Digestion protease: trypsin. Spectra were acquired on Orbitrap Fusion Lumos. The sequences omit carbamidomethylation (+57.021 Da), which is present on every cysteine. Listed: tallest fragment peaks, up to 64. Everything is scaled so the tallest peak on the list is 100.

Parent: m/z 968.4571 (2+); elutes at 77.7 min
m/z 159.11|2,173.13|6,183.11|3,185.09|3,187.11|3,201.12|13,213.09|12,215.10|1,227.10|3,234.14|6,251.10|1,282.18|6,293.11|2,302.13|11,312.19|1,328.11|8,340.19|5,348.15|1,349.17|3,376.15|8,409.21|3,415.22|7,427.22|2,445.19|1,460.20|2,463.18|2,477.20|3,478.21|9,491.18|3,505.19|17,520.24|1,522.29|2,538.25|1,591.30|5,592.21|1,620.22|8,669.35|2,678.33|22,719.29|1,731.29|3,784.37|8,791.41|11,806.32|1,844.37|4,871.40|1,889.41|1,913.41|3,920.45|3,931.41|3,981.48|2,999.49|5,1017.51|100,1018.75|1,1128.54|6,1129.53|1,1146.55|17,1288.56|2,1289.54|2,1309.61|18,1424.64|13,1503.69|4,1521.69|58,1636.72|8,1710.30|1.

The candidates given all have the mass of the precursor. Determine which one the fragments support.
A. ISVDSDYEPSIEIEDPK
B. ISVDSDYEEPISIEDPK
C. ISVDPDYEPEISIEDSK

C

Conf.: 99%
Ions assigned:
234.14  y(2)+
349.17  y(3)+
478.21  y(4)+
591.30  y(5)+
678.33  y(6)+
791.41  y(7)+
920.45  y(8)+
1017.51  y(9)+
1146.55  y(10)+
1309.61  y(11)+
1424.64  y(12)+
1521.69  y(13)+
1636.72  y(14)+
201.12  b(2)+
415.22  b(4)+
460.20  y(4)-H2O+
999.49  y(9)-H2O+
1128.54  y(10)-H2O+
1129.53  y(10)-NH3+
1503.69  y(13)-H2O+
183.11  b(2)-H2O+
282.18  b(3)-H2O+
173.13  a(2)+
159.11  SV-CO internal
185.09  DP-CO internal
187.11  SV internal
213.09  DP internal
215.10  VD internal
227.10  EP internal
293.11  YE internal
302.13  SVD internal
328.11  DPD internal
340.19  PEI internal
376.15  PDY internal
427.22  PEIS internal
445.19  SIED internal
491.18  DPDY internal
505.19  PDYE internal
669.35  PEISIE internal
731.29  PDYEPE internal